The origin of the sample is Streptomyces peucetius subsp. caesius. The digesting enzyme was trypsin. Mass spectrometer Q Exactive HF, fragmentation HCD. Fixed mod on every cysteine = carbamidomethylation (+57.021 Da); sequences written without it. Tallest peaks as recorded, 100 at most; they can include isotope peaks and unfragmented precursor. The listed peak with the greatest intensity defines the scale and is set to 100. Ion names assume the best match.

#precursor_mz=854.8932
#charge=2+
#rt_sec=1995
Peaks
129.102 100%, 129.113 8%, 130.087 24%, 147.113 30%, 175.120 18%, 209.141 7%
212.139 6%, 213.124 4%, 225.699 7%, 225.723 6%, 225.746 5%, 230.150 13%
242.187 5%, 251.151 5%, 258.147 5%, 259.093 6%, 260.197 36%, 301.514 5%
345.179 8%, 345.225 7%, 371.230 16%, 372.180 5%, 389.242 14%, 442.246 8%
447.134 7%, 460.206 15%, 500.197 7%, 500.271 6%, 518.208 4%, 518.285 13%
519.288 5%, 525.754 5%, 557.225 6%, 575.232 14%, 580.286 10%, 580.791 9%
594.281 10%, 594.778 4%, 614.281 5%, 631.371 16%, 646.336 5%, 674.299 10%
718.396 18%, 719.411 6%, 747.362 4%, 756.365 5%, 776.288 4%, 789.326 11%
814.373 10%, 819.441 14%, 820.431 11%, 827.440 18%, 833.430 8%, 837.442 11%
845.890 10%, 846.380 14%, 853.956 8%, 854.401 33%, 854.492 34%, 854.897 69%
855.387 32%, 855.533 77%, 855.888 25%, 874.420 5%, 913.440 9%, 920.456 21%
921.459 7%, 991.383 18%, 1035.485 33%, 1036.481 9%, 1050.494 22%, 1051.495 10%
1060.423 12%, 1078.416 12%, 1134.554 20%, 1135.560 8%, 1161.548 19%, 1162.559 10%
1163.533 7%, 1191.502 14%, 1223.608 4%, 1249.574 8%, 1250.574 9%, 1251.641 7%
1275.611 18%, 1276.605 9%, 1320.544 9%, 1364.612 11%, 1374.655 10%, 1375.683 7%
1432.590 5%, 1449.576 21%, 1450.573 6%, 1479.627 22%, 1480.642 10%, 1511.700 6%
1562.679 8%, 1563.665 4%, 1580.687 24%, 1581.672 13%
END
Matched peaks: 129.102 (y1-H2O), 130.087 (y1-NH3), 147.113 (y1), 212.139 (b2-H2O), 213.124 (b2-NH3), 230.150 (b2), 242.187 (y2-H2O), 259.093 (internal-EE), 260.197 (y2), 345.179 (b3), 371.230 (y3-H2O), 372.180 (internal-LEE), 389.242 (y3), 447.134 (internal-TDDD), 460.206 (b4), 500.271 (y4-H2O), 518.285 (y4), 519.288 (y4+i), 557.225 (b5-H2O), 575.232 (b5), 631.371 (y5), 674.299 (b6), 718.396 (y6), 789.326 (b7), 833.430 (y7), 845.890 (precursor-H2O^2), 846.380 (precursor-NH3^2), 854.897 (precursor^2), 920.456 (y8), 921.459 (y8+i), 991.383 (b9), 1035.485 (y9), 1036.481 (y9+i), 1060.423 (b10-H2O), 1078.416 (b10), 1134.554 (y10), 1135.560 (y10+i), 1191.502 (b11), 1249.574 (y11), 1250.574 (y11+i), 1320.544 (b12), 1364.612 (y12), 1449.576 (b13), 1450.573 (b13+i), 1479.627 (y13), 1480.642 (y13+i), 1562.679 (b14), 1580.687 (y14)
Peptide: KTDDDVDSDSLEELK
Est. probability: 99%
Competing matches: none found
PTMs: none
Mass error: +1.9 ppm
Matched intensity: 56%
Organism: Streptomyces peucetius
Measured neutral mass: 1707.772 Da